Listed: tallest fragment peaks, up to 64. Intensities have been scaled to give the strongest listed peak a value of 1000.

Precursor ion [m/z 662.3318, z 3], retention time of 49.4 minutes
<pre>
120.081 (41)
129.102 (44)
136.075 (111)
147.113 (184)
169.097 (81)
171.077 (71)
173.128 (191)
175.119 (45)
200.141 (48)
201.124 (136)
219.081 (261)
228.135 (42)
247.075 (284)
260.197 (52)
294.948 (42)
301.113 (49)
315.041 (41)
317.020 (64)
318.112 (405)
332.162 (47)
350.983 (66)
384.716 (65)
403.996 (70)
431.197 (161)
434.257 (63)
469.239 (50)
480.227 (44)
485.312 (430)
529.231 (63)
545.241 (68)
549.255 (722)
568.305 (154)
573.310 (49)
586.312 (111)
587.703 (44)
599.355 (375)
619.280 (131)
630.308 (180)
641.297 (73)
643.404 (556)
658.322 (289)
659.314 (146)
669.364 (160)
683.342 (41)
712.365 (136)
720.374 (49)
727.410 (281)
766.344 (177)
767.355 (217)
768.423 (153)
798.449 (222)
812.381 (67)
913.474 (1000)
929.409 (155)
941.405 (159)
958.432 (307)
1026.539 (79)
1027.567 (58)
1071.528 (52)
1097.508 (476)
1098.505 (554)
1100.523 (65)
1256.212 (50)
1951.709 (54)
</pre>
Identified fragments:
  147.113 y1 +K
  260.197 y2 +I
  485.312 y4 +PQ
  599.355 y5 +N
  727.410 y6 +Q
  798.449 y7 +A
  913.474 y8 +D
  720.374 y13++
  247.075 b2 +DM
  318.112 b3 +A
  431.197 b4 +L
  545.241 b5 +N
  658.322 b6 +I
  958.432 b9 +GNE
  129.102 y1-H2O
  641.297 b6-NH3
  941.405 b9-NH3
  219.081 a2
  200.141 internal LN-CO
  228.135 internal LN
  301.113 internal GNE
Assignment: DMALNIGNEIDAQNPQIK at M+1
P(correct): 0.90
Monoisotopic mass: 1982.9731 Da | Cleavages seen: 13 of 17 | Measured neutral mass: 1983.974 Da (M+1 peak)

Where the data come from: The specimen is from Homo sapiens. Cleaved with trypsin. Ions fragmented via HCD.